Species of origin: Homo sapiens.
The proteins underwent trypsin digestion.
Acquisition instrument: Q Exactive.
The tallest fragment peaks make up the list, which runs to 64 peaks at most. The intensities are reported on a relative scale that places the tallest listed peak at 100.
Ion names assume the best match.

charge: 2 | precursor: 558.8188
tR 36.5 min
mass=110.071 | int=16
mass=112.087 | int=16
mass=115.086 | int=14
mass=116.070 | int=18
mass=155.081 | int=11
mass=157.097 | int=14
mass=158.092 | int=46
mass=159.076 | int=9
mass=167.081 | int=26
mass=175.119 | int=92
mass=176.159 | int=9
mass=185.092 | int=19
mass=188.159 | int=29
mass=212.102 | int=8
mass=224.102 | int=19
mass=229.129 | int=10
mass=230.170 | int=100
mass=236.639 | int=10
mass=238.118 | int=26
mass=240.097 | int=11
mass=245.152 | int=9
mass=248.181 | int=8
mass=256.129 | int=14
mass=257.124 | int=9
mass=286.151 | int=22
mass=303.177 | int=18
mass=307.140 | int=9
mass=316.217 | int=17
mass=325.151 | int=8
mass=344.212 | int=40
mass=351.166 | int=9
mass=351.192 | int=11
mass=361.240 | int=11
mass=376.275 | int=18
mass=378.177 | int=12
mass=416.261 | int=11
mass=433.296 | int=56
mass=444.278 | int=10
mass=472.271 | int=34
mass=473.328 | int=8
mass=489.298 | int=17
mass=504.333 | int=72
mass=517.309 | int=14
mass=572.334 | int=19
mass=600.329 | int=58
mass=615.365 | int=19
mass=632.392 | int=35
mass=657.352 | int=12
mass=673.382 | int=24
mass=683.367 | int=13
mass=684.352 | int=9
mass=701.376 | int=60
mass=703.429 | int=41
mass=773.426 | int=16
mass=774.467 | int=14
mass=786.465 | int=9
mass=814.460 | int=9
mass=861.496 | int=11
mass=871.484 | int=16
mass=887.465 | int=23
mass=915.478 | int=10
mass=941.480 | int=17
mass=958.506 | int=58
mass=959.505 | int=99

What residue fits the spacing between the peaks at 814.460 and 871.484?
The gap is 57.024, which matches glycine (G), residue mass 57.021.

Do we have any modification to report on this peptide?
Reportable modification: yes; a TMT 6/10/11-plex tag on the N-terminus.

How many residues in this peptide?
The peptide is 8 residues long.

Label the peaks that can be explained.
y1 +R 175.119
y3 +GA 303.177
y4 +I 416.261
y5 +T 517.309
y7 +QQ 773.426
b1 +[+229.1629]-N 344.212
b2 +Q 472.271
b3 +Q 600.329
b4 +T 701.376
b5 +I 814.460
b6 +G 871.484
y1-NH3 158.092
y2-NH3 229.129
y3-NH3 286.151
b4-H2O 683.367
b4-NH3 684.352
a1 316.217
a2 444.278
a3 572.334
a4 673.382
a5 786.465
R-NH3 immonium 112.087
tag ion 230.170

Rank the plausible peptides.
{"[+229.1629]-NQQTIGAR": 0.99}